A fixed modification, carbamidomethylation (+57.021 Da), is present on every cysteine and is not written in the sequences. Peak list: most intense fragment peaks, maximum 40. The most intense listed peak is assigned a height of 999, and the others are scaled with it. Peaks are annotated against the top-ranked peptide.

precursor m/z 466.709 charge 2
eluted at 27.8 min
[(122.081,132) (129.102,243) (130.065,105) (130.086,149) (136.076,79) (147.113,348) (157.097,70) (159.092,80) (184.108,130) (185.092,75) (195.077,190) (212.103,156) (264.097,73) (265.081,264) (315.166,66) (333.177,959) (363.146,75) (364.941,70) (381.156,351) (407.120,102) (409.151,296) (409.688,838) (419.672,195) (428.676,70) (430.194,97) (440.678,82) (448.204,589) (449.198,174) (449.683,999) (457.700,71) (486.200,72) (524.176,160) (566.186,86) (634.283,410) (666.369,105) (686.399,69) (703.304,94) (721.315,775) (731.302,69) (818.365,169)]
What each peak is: y3 = 333.177, y7 2+ = 409.688, y6 = 721.315, y4 = 448.204, y5 = 634.283, y1 = 147.113, y1-H2O = 129.102, b2-NH3 = 195.077, y7 = 818.365, b2 = 212.103, y1-NH3 = 130.086, a2 = 184.108, y4-H2O = 430.194, y6-H2O = 703.304, imm W = 159.092, PS internal = 185.092, PSWD internal = 486.200, prec-H2O 2+ = 457.700, PS-CO internal = 157.097, y3-H2O = 315.166
Rank 1: NPSWDGEK - almost certain, 99%
Chemical formula: C40H57N11O15 | Monoisotopic mass: 931.4036 Da | Bond coverage: 6 of 7 | Taxon: Homo sapiens | Neutral mass: 931.403 Da | Stretches of unproven order: G6-E7

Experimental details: The sample was taken from Homo sapiens. Fragmentation = HCD.